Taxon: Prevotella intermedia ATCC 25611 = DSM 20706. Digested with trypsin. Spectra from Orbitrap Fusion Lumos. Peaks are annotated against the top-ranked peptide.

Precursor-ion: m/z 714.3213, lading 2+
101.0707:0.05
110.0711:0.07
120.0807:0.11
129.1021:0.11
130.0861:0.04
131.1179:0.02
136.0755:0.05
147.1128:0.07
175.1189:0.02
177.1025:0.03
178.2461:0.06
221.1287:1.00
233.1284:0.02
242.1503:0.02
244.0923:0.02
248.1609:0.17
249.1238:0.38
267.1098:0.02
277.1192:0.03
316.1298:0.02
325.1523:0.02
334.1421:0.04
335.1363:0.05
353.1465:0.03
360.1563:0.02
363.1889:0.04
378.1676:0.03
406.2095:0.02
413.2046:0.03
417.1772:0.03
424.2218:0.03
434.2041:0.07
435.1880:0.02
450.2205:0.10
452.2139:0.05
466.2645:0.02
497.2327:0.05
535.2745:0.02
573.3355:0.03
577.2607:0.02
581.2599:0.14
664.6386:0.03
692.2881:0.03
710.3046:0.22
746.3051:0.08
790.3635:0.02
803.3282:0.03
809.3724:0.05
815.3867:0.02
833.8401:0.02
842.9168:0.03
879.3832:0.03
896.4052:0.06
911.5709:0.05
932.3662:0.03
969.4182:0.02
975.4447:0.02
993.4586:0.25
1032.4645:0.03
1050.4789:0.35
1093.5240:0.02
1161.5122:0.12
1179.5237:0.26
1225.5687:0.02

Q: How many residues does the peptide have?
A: 13 residues.

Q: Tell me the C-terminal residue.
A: The residue is lysine (K).

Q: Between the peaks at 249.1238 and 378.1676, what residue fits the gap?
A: Delta = 129.0438; match: glutamate (E) (residue mass 129.0426).

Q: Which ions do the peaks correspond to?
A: 147.11 = y1, 248.16 = y2, 363.19 = y3, 450.22 = y4, 581.26 = y5, 710.30 = y6, 809.37 = y7, 896.41 = y8, 993.46 = y9, 497.23 = y9(2+), 1050.48 = y10, 1179.52 = y11, 249.12 = b2, 378.17 = b3, 435.19 = b4, 129.10 = y1-H2O, 130.09 = y1-NH3, 692.29 = y6-H2O, 879.38 = y8-NH3, 975.44 = y9-H2O, 1032.46 = y10-H2O, 1161.51 = y11-H2O, 360.16 = b3-H2O, 417.18 = b4-H2O, 221.13 = a2, 277.12 = internal FE, 316.13 = internal FEG-H2O, 334.14 = internal FEG, 413.20 = internal PSVE, 120.08 = F immonium

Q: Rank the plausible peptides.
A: TFEGPSVEMSDTK
Certainty: very strong, 99%